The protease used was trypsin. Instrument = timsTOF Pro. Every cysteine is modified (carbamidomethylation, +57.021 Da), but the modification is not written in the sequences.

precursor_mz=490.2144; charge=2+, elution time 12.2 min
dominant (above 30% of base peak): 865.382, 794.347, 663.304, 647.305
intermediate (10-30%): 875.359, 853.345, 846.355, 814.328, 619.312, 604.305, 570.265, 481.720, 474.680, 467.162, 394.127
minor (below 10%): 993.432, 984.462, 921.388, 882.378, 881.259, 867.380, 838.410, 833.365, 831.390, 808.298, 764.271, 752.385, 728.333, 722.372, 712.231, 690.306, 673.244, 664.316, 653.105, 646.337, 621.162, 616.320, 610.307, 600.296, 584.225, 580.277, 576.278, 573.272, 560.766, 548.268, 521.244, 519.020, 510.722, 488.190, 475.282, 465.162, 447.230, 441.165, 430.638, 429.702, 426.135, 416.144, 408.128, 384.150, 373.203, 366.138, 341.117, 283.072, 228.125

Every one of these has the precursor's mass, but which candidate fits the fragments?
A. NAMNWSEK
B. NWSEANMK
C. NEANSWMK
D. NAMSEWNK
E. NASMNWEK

D - NAMSEWNK. Matches among the b and y ions: 3 for A, 1 for B, 1 for C, 5 for D and 3 for E.

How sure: confident, 99%
Marked peaks: 794.35 -> y6, 663.30 -> y5, 865.38 -> y7, 576.28 -> y4, 447.23 -> y3